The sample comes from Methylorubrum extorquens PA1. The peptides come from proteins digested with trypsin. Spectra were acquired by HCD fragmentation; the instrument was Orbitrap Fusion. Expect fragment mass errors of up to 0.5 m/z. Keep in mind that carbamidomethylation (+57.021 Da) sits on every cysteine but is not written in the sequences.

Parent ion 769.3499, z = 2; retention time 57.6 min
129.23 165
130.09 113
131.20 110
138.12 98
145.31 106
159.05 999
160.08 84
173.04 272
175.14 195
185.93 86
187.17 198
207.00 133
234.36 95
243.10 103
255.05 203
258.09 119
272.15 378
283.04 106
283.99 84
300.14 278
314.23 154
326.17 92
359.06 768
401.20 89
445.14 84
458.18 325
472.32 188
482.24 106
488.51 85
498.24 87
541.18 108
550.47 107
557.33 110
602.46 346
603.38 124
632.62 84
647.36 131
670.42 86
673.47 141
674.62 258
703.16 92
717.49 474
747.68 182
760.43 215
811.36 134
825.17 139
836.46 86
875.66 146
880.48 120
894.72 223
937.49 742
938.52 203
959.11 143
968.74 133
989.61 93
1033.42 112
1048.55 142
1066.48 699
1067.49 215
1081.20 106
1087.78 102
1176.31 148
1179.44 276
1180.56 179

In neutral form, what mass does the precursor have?
1536.685 Da = 2 × (m/z − 1.00728).

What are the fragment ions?
145.31 is a(2) | 159.05 is W immonium | 173.04 is b(2) | 175.14 is y(1) | 272.15 is y(2)-H2O | 359.06 is b(3) | 458.18 is y(4) | 472.32 is b(4) | 602.46 is y(6) | 603.38 is y(6) isotope | 717.49 is y(7) | 760.43 is parent-H2O++ | 880.48 is y(8) | 937.49 is y(9) | 938.52 is y(9) isotope | 1066.48 is y(10) | 1067.49 is y(10) isotope | 1179.44 is y(11) | 1180.56 is y(11) isotope

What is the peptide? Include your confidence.
TAWLEGYDGSPADR
Assignment confidence: 0.99